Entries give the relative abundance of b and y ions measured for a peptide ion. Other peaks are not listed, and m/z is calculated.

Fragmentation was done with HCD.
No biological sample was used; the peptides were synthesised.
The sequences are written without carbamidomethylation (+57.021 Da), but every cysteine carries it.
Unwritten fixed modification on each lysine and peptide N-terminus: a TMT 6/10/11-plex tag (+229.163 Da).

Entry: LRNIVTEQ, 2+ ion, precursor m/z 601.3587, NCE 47
(147.076, 100) y1
(343.254, 40) b1
(363.745, 51) b4 2+
(413.279, 31) b5 2+
(463.803, 9) b6 2+
(499.355, 18) b2
(528.324, 9) b7 2+
(613.398, 40) b3
(726.482, 31) b4
(825.551, 11) b5

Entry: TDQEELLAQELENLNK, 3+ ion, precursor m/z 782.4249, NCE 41
(331.218, 4) b1
(376.276, 39) y1
(446.245, 21) b2
(490.319, 50) y2
(574.303, 15) b3
(603.403, 16) y3
(703.346, 28) b4
(717.446, 20) y4
(832.389, 100) b5
(846.488, 16) y5
(945.473, 73) b6
(959.572, 8) y6
(1058.557, 28) b7
(1088.615, 3) y7
(1129.594, 14) b8
(1257.652, 3) b9
(1386.695, 2) b10

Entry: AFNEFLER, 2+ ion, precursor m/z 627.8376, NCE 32
(175.119, 100) y1
(301.207, 33) b1
(448.276, 11) b2
(562.319, 22) b3
(564.314, 44) y4
(691.361, 89) b4
(838.430, 67) b5
(951.514, 33) b6
(954.468, 22) y7
(1080.556, 44) b7

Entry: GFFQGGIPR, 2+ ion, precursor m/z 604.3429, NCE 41
(175.119, 38) y1
(272.172, 53) y2
(287.192, 33) b1
(385.256, 4) y3
(434.260, 53) b2
(442.277, 6) y4
(499.299, 15) y5
(581.328, 48) b3
(627.357, 10) y6
(709.387, 26) b4
(766.409, 35) b5
(774.426, 14) y7
(823.430, 100) b6
(921.494, 7) y8
(936.514, 10) b7

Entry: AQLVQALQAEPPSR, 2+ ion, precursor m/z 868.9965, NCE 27
(301.207, 15) b1
(429.266, 15) b2
(456.257, 100) y4
(542.350, 15) b3
(641.418, 15) b4
(769.477, 8) b5
(840.514, 8) b6
(1281.736, 23) b10

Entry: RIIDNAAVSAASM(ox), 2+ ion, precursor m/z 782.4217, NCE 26
(166.053, 24) y1
(253.085, 58) y2
(324.122, 22) y3
(395.159, 9) y4
(482.192, 26) y5
(492.295, 9) b7 2+
(541.830, 25) b8 2+
(581.260, 6) y6
(585.346, 31) b9 2+
(612.439, 6) b3
(620.864, 41) b10 2+
(652.297, 4) y7
(656.383, 100) b11 2+
(699.899, 67) b12 2+
(727.466, 31) b4
(837.377, 7) y9
(912.546, 5) b6
(983.584, 9) b7
(1082.652, 28) b8
(1169.684, 9) b9
(1240.721, 10) b10
(1311.758, 10) b11
(1398.790, 3) b12

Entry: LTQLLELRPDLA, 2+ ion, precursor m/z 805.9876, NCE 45
(203.139, 9) y2
(343.254, 66) b1
(415.219, 30) y4
(444.302, 37) b2
(572.361, 100) b3
(684.404, 35) y6
(685.445, 82) b4
(704.922, 16) b10 2+
(798.529, 41) b5
(813.446, 9) y7
(927.571, 33) b6
(1039.615, 10) y9
(1040.655, 13) b7
(1268.721, 10) y11

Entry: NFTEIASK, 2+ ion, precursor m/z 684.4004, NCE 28
(344.213, 90) b1
(376.276, 39) y1
(463.308, 69) y2
(491.282, 67) b2
(534.345, 92) y3
(592.329, 42) b3
(647.429, 79) y4
(721.372, 100) b4
(776.472, 38) y5
(834.456, 55) b5
(877.519, 57) y6
(905.493, 35) b6
(992.525, 16) b7
(1024.588, 32) y7

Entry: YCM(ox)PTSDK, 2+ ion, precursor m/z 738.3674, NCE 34
(376.276, 100) y1
(388.721, 2) y5 2+
(393.234, 37) b1
(491.303, 7) y2
(542.254, 1) y7 2+
(553.264, 28) b2
(578.335, 13) y3
(679.382, 3) y4
(700.300, 18) b3
(776.435, 43) y5
(898.400, 1) b5
(923.471, 3) y6
(1083.501, 5) y7
(1100.459, 11) b7

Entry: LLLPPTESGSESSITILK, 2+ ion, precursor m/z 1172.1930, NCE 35
(343.254, 38) b1
(376.276, 20) y1
(456.338, 95) b2
(489.360, 15) y2
(569.422, 100) b3
(602.444, 7) y3
(666.475, 3) b4
(703.492, 13) y4
(816.576, 5) y5
(839.459, 2) y14 2+
(864.576, 1) b6
(887.985, 47) y15 2+
(903.608, 5) y6
(990.640, 9) y7
(993.618, 3) b7
(1080.650, 2) b8
(1119.682, 2) y8
(1206.714, 3) y9
(1263.736, 4) y10
(1350.768, 8) y11
(1353.746, 1) b11
(1479.810, 3) y12
(1527.810, 1) b13
(1580.858, 3) y13
(1677.911, 9) y14
(1741.942, 1) b15
(1774.964, 51) y15
(1888.048, 3) y16

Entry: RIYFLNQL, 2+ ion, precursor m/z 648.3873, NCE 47
(132.102, 39) y1
(260.160, 6) y2
(386.271, 100) b1
(405.247, 62) b4 2+
(461.789, 19) b5 2+
(499.355, 23) b2
(518.811, 35) b6 2+
(662.419, 66) b3
(809.487, 69) b4
(922.571, 22) b5
(1036.614, 24) b6